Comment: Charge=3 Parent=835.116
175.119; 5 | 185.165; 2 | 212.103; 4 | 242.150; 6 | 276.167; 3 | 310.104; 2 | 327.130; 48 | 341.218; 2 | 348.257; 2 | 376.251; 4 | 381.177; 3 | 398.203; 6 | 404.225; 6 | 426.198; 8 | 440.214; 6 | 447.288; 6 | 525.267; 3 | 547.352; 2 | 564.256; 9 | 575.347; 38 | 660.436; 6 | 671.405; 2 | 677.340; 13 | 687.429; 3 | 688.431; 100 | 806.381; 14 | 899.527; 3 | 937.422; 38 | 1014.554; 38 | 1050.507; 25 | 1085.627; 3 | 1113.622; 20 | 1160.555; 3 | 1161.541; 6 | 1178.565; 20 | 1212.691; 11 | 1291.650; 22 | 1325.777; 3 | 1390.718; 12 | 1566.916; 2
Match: [TMTpro]-AAQLPNDVVLQIMELC[Carbamidomethyl]GATR - 99%
Mods: a TMTpro tag on the N-terminus and carbamidomethylation on C16
Intensity explained: 97%
Bonds covered: 17 of 19
Residues whose order the peaks leave open: P5-N6, G17-A18
Interpreted peaks: 175.12 y1 | 276.17 y2 | 404.23 y4 | 564.26 y5 | 677.34 y6 | 806.38 y7 | 937.42 y8 | 1050.51 y9 | 1178.57 y10 | 1291.65 y11 | 1390.72 y12 | 376.25 b1 | 447.29 b2 | 575.35 b3 | 688.43 b4 | 899.53 b6 | 1014.55 b7 | 1113.62 b8 | 1212.69 b9 | 1325.78 b10 | 1566.92 b12 | 1160.56 y10-H2O | 1161.54 y10-NH3 | 671.41 b4-NH3 | 348.26 a1 | 547.35 a3 | 660.44 a4 | 1085.63 a8 | 212.10 internal-PN | 242.15 internal-QL | 327.13 internal-PND | 341.22 internal-VLQ | 426.20 internal-PNDV | 440.21 internal-LPND | 525.27 internal-PNDVV

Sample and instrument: The sample is from Rattus norvegicus. Sample details: material: hippocampus; time: aged (70 weeks old at start); tmt mix: ethanol gavage and water gavage rats; fraction: 10. Enzyme: trypsin. The data come from Q Exactive HF.